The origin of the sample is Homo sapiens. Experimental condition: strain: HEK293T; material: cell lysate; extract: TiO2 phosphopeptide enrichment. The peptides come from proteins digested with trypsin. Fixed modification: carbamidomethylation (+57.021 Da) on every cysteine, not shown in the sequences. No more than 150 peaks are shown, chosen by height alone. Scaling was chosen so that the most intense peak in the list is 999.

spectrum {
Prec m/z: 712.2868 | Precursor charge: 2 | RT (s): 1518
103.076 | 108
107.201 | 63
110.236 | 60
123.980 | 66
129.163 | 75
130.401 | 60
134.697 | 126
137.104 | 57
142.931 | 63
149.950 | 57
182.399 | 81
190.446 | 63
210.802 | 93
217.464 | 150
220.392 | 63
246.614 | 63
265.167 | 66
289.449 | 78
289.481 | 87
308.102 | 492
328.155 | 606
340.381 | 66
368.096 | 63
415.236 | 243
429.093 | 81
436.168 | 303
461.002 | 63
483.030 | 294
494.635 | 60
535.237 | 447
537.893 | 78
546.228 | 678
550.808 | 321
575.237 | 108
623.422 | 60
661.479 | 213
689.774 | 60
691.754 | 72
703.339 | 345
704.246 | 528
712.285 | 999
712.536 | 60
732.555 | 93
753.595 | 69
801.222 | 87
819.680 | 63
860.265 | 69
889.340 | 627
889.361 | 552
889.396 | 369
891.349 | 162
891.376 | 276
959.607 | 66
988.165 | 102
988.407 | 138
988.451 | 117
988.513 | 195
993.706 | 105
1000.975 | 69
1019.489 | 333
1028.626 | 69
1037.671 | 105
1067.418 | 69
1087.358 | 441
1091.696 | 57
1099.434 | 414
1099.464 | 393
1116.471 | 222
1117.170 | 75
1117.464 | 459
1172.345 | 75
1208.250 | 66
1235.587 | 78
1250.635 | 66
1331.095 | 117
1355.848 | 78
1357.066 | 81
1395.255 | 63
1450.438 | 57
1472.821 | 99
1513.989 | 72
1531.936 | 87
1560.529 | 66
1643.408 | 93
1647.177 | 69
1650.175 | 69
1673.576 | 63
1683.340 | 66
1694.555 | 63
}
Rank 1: FCQVVEDY[Phospho]AGR, very likely, 90%
Mods: phosphorylation on Y8; Precursor error: -3.4 ppm; Intensity explained: 24%; Bonds covered: 3 of 10; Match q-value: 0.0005; Observed mass: 1422.559 Da
Assignments:
  308.102 b2
  436.168 b3
  535.237 b4
  712.285 precursor++
  889.340 y7
  988.407 y8
  1099.434 y9-NH3
  1116.471 y9